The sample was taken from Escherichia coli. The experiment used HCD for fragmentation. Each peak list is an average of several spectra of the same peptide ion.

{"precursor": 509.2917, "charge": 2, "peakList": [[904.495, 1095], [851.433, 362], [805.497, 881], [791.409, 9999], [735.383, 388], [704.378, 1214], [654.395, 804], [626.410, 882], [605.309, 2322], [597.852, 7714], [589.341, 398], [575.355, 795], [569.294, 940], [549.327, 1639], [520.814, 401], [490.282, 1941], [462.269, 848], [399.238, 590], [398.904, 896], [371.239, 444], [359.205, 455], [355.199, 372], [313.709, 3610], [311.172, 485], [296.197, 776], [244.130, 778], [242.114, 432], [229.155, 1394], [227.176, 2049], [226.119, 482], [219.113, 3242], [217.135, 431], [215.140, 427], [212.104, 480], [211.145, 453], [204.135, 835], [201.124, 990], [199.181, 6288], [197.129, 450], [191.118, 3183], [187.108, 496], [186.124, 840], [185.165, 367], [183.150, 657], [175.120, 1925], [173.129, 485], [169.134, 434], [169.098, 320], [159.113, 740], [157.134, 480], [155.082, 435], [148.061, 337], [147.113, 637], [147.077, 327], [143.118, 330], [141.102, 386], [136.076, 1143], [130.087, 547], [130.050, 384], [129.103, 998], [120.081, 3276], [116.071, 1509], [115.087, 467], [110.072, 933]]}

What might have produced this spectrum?
LLSVDALMR
Assignment confidence: 99%
Competing matches: nothing close

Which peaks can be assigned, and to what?
175.120 y(1) | 199.181 a(2) | 227.176 b(2) | 296.197 b(3)-H2O | 490.282 y(4) | 605.309 y(5) | 704.378 y(6) | 791.409 y(7) | 904.495 y(8)

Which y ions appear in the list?
y1, y4, y5, y6, y7 and y8.

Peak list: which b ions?
b2.